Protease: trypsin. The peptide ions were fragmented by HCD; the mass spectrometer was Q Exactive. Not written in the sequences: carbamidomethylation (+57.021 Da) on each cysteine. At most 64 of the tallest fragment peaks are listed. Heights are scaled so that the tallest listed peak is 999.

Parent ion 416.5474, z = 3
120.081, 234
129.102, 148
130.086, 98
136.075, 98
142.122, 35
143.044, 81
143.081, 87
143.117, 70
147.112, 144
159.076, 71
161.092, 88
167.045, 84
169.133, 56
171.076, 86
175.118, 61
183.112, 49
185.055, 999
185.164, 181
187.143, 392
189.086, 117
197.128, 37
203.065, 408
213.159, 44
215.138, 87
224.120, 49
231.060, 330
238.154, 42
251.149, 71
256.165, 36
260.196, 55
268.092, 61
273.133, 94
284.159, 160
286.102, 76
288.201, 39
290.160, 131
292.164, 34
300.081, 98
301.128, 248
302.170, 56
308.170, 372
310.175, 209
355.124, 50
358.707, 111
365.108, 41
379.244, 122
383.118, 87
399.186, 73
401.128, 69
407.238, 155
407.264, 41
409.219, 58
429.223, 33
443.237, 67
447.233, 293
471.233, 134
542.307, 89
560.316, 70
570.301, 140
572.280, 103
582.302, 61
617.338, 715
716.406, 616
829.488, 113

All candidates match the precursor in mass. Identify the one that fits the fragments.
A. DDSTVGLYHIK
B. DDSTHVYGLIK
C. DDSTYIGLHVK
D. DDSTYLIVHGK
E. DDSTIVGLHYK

E
The counts of b and y ions that match are 5 for A, 5 for B, 3 for C, 3 for D and 10 for E.

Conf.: confident
Fragment annotation: 129.102 = y1-H2O | 130.086 = y1-NH3 | 136.075 = imm(Y) | 147.112 = y1 | 203.065 = a2 | 224.120 = y3(2+) | 231.060 = b2 | 284.159 = internal STI-H2O | 292.164 = y2-H2O | 300.081 = b3-H2O | 302.170 = internal STI | 308.170 = internal GLH | 310.175 = y2 | 358.707 = y6(2+) | 401.128 = b4-H2O | 407.238 = internal VGLH | 429.223 = y3-H2O | 447.233 = y3 | 471.233 = internal GLHY | 542.307 = y4-H2O | 560.316 = y4 | 617.338 = y5 | 716.406 = y6 | 829.488 = y7